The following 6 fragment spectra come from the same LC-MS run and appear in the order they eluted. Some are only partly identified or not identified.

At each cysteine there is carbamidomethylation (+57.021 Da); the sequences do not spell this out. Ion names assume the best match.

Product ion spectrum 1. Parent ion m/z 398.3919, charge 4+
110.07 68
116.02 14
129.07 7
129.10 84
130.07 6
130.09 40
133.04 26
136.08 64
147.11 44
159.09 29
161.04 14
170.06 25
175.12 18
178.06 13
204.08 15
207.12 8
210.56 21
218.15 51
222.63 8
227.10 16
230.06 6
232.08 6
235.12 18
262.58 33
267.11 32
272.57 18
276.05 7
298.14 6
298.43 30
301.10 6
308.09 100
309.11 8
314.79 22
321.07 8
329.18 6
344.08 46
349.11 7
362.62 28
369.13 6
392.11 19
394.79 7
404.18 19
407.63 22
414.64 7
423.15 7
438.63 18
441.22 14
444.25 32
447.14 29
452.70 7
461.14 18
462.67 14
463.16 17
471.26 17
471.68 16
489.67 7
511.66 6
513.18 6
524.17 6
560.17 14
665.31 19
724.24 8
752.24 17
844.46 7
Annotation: y1 at 147.11 | y2 at 218.15 | y6^2+ at 404.18 | y7^2+ at 452.70 | b2 at 321.07 | b3 at 392.11 | b8^2+ at 461.14 | y1-18 at 129.10 | y1-17 at 130.09 | a1 at 133.04 | H immonium at 110.07 | Y immonium at 136.08
Proposed peptide: CCAAADPHECYAK, carrying a calcium ion in place of two protons (+37.947 Da) at an undetermined site
Estimated confidence: probable
Alternatives: nothing close
Measured neutral mass: 1589.538 Da

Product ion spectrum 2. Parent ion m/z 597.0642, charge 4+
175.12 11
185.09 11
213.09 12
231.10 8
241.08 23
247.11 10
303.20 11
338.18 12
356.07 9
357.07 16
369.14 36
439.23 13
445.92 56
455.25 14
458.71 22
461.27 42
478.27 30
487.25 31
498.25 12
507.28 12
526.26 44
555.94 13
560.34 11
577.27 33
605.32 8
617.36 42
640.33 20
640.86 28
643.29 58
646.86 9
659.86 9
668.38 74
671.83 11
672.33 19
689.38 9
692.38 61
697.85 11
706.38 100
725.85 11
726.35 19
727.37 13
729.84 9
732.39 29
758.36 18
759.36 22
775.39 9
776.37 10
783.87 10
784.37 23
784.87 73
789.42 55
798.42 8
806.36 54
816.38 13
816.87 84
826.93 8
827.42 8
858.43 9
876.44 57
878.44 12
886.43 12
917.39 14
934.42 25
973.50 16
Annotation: y3 at 303.20 | y5 at 461.27 | y6 at 560.34 | y7 at 617.36 | y8 at 732.39 | y9 at 789.42 | y10 at 876.44 | y11 at 973.50 | y11^2+ at 487.25 | b12^2+ at 640.86 | b13^2+ at 706.38 | b15^2+ at 798.42 | b16^2+ at 826.93 | y10-18 at 858.43 | b2-18 at 185.09
Proposed peptide: TTTRPTRPKPSGMPSGN[+0.9840]GVGTGVK selected as M+1
Estimated confidence: probable
Alternatives: nothing close
Chemical formula: C99H170N32O34S
Measured neutral mass: 2384.228 Da (M+1 peak)

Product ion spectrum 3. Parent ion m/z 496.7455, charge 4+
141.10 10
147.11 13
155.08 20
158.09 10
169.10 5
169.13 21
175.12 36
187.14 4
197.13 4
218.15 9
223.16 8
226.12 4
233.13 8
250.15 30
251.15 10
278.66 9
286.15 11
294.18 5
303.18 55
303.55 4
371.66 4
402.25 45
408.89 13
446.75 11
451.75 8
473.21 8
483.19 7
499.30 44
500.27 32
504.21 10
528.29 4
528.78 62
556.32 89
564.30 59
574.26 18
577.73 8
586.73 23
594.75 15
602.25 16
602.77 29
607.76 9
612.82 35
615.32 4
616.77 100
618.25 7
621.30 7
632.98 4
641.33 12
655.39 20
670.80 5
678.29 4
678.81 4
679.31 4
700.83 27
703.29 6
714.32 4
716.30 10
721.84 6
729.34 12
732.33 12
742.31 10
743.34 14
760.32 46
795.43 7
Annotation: none made
Proposed peptide: unidentified
Measured neutral mass: 1982.953 Da

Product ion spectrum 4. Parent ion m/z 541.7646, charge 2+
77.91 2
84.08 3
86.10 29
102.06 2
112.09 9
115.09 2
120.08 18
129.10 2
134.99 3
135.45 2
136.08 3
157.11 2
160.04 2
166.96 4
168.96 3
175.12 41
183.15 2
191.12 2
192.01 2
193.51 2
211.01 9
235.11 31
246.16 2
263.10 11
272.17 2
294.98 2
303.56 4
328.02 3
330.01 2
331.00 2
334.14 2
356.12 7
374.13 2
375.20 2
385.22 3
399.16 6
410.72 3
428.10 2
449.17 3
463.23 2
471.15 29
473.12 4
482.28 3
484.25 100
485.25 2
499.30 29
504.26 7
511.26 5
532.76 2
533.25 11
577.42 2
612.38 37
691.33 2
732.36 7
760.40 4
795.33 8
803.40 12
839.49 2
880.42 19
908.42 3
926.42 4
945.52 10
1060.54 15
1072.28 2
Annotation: y1 at 175.12 | y4 at 499.30 | y5 at 612.38 | y6^2+ at 375.20 | y7^2+ at 410.72 | y8^2+ at 484.25 | b2 at 263.10 | b3 at 334.14 | b4 at 471.15 | b7 at 795.33 | b8 at 908.42 | y1-18 at 157.11 | y3-17 at 385.22 | y4-17 at 482.28 | y6-17 at 732.36 | y7-17 at 803.40 | a2 at 235.11 | a8 at 880.42 | precursor-18^2+ at 532.76 | precursor-17^2+ at 533.25 | internal-FAD[+21.9819] at 356.12 | L/I immonium at 86.10 | R-17 immonium at 112.09 | F immonium at 120.08
Proposed peptide: DFADIPNLR with a sodium ion in place of a proton (+21.982 Da) (unlocalised)
Estimated confidence: probable
Alternatives: nothing close
Measured neutral mass: 1081.515 Da

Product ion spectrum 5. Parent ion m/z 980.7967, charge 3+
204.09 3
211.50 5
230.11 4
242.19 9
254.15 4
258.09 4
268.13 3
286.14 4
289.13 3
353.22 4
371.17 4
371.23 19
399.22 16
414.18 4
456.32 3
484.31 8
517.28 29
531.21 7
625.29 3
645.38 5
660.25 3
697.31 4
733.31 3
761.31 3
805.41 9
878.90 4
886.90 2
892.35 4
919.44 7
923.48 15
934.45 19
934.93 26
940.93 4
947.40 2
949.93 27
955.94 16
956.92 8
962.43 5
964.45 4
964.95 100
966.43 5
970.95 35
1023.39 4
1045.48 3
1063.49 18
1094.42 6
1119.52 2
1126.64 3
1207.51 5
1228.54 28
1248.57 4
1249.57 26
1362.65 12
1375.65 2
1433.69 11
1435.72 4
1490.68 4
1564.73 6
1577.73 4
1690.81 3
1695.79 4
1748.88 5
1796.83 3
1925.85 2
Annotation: none made
Proposed peptide: unidentified
Measured neutral mass: 2939.368 Da

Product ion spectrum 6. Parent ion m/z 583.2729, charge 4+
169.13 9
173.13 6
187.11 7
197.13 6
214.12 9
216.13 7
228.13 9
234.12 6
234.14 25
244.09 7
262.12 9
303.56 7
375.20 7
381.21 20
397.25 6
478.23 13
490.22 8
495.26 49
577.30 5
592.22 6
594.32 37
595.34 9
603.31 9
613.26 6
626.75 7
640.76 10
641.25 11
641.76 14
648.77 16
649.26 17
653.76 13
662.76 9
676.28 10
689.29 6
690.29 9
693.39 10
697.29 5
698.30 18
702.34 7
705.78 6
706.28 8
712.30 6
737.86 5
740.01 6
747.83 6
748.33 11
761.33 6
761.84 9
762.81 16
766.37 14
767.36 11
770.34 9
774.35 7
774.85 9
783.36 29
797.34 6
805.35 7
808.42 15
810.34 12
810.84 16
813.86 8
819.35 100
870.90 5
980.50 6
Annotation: y2 at 234.14 | y3 at 381.21 | y4 at 495.26 | y5 at 594.32 | y6 at 693.39 | y13^2+ at 770.34 | y14^2+ at 813.86 | b2 at 228.13 | y2-18 at 216.13 | y4-17 at 478.23 | y5-17 at 577.30 | y13-18^2+ at 761.33 | y13-17^2+ at 761.84 | y14-17^2+ at 805.35
Proposed peptide: INEFSISSFCTVVDVVNFSK, carrying a calcium ion in place of two protons (+37.947 Da) at an undetermined site
Estimated confidence: possible
Alternatives: nothing close
Measured neutral mass: 2329.062 Da

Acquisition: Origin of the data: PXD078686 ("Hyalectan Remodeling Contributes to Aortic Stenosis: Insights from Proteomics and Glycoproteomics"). Organism: Homo sapiens. The sample: material: aortic valve leaflet; extract: 4 M guanidine hydrochloride extract (core matrisome), deglycosylated. Cleavage enzyme: trypsin. Precursors were fragmented using HCD; instrument: Q Exactive HF.